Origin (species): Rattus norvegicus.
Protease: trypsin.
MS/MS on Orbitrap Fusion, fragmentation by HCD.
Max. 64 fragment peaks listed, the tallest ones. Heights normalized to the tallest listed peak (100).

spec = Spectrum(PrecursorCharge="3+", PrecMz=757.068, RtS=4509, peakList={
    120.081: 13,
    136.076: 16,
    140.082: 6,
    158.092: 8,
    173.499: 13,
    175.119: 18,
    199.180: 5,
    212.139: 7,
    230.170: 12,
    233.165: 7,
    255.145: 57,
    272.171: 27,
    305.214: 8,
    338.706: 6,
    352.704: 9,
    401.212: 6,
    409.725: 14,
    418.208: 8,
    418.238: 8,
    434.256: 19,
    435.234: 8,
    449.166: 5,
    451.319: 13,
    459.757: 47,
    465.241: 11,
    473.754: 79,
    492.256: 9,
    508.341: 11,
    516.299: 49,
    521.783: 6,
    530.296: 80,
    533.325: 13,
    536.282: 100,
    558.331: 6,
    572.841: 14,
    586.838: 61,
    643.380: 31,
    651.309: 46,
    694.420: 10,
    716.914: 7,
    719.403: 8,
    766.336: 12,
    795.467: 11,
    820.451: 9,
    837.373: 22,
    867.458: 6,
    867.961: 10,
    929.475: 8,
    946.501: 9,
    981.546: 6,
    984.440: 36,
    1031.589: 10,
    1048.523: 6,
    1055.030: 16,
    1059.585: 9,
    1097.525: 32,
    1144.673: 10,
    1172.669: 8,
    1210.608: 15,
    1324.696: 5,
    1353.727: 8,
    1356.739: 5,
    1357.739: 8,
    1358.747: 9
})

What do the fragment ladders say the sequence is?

The precursor has m/z 757.068 and charge 3+, which gives a neutral mass of 2268.182 Da.

y ions: C-terminus first, starting mass water plus a proton (19.018):
y1 175.119: +156.101 = R
y2 272.171: +97.052 = P
y3 435.234: +163.063 = Y
y4 536.282: +101.048 = T
y5 651.309: +115.027 = D
y6 766.336: +115.027 = D
y7 837.373: +71.037 = A
y8 984.440: +147.067 = F
y9 1097.525: +113.085 = L/I
y10 1210.608: +113.083 = L/I
Delta (MH+ - last y): 1058.58 = a gap, left open

Beginning at a proton (1.007), read the b ions from the N-terminus:
b 946.501: +945.494 = a gap, left open
b 1059.585: +113.084 = L/I
b 1172.669: +113.084 = L/I

So far the sequence reads <945.494>LLLFADDTYPR, with masses in place of the unread parts. Any L could be I.

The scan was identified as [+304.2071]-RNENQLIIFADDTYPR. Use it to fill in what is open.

The gap of 945.494 is [+304.2071]-RNENQ, calculated 945.495.
The whole peptide comes to 2268.182 Da, against 2268.182 measured.

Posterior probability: 99%
Matched peaks:
| m/z | ion |
|---|---|
| 120.081 | F immonium |
| 136.076 | Y immonium |
| 158.092 | y1-NH3 |
| 175.119 | y1 |
| 255.145 | y2-NH3 |
| 272.171 | y2 |
| 305.214 | tag ion |
| 352.704 | b3²⁺ |
| 401.212 | b4-NH3²⁺ |
| 409.725 | b4²⁺ |
| 418.208 | y3-NH3 |
| 435.234 | y3 |
| 449.166 | internal FADD |
| 465.241 | b5-NH3²⁺ |
| 473.754 | b5²⁺ |
| 521.783 | b6-NH3²⁺ |
| 530.296 | b6²⁺ |
| 536.282 | y4 |
| 558.331 | b2-NH3 |
| 586.838 | b7²⁺ |
| 643.380 | b8²⁺ |
| 651.309 | y5 |
| 716.914 | b9²⁺ |
| 766.336 | y6 |
| 837.373 | y7 |
| 867.458 | b12²⁺ |
| 867.961 | b12²⁺ 13C |
| 929.475 | b5-NH3 |
| 946.501 | b5 |
| 984.440 | y8 |
| 1031.589 | a6 |
| 1059.585 | b6 |
| 1097.525 | y9 |
| 1144.673 | a7 |
| 1172.669 | b7 |
| 1210.608 | y10 |